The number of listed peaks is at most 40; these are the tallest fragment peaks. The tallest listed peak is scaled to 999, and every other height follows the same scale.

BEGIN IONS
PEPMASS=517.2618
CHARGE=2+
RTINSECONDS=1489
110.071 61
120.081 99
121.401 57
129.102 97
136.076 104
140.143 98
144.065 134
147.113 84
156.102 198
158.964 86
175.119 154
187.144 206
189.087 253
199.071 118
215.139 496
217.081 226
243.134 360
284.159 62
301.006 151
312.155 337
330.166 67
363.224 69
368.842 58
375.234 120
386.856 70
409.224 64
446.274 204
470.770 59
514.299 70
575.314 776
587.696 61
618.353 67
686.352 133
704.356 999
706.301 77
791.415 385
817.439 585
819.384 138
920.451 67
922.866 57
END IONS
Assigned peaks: {"175.119": "y1", "187.144": "int(TL-CO)", "189.087": "a2", "199.071": "b2-H2O", "215.139": "int(TL)", "217.081": "b2", "243.134": "int(LE)", "312.155": "b3-H2O", "330.166": "b3", "375.234": "y2", "409.224": "y6^2+", "446.274": "y3", "575.314": "y4", "686.352": "y5-H2O", "704.356": "y5", "817.439": "y6"}
Rank 1: DTLEEAK[Lactyl]R
Assignment confidence: 90%
Alternative assignments: nothing close
Theoretical neutral mass: 1032.5088 Da
Source protein: Myc box-dependent-interacting protein 1 isoform X1 (LOC113208848, A0A9C6X1S3)
Protein positions: 194-201
Order not fixed by the main ion series: D1-T2

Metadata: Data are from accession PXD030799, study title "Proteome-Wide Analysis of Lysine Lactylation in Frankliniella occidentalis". The specimen is from Frankliniella sp. BIOUG14947-G11. Conditions of this sample: material: whole insect; extract: anti-lactyllysine immunoaffinity enrichment. Proteolytic enzyme: trypsin. The instrument in this experiment was Q Exactive HF; ions were fragmented by HCD.